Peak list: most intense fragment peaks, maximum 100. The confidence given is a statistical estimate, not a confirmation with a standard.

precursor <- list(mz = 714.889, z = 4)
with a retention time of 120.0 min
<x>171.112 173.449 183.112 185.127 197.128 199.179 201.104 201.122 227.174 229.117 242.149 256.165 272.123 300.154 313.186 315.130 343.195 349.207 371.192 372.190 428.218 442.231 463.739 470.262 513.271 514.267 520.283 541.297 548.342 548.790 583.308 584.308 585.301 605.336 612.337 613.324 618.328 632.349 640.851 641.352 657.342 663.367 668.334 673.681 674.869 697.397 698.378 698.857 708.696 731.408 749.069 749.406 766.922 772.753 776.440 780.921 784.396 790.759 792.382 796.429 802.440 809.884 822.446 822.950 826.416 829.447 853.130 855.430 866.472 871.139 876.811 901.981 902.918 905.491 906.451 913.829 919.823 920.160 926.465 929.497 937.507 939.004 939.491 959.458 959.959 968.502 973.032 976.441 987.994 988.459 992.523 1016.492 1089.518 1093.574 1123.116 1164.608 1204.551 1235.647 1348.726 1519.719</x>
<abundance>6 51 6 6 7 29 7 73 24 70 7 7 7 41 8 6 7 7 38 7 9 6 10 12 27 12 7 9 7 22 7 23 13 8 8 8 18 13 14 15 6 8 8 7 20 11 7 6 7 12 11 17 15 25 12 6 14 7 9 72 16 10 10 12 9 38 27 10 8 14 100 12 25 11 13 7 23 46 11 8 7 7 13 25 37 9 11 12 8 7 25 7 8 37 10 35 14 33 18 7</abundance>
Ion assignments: y3 +TTK (349.207), y5 +KA (548.342), y6 +D (663.367), y7 +I (776.440), y8 +E (905.491), y9 +S (992.523), y10 +T (1093.574), y11 +A (1164.608), y12 +A (1235.647), y12^2 (618.328), y13 +L (1348.726), y13^2 (674.869), y14^2 +L (731.408), y15^2 +A (766.922), y16^2 +A (802.440), y17^2 +Q (866.472), y18^2 +A (901.981), y19^2 +A (937.507), y20^2 +A (973.032), y23^2 +GDK (1123.116), y23^3 (749.069), y24^3 +A (772.753), y25^3 +A (796.429), y26^3 +V (829.447), y27^3 +A (853.130), y28^3 +A (876.811), y29^3 +E (919.823), b2 +VE (229.117), b3 +A (300.154), b4 +A (371.192), b5 +V (470.262), b6 +A (541.297), b7 +A (612.337), a2 (201.122), a4 (343.195), internal AV (171.112), internal AL (185.127), internal LL-CO (199.179), internal LL (227.174), internal AAV (242.149), internal AAL (256.165), internal EAA (272.123), internal AAVA (313.186), internal AAGD (315.130), y23^3 isotope (749.406), y29^3 isotope (920.160)
Sequence: VEAAVAAGDKAAAQAALLAATSEIDKATTK
Assignment confidence: very strong, 99%
Modifications: none | Elemental formula: C122H210N34O44 | Share of listed intensity explained: 62% | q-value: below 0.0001 | From protein: Small ribosomal subunit protein bS20 (rpsT, C0CYW2) | Species: [Clostridium] asparagiforme | Neutral mass: 2855.527 Da

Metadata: The sample: material: cell lysate; treatment: vehicle (DMSO); time: 4 h. Digest: trypsin. The spectra were recorded on Orbitrap Fusion.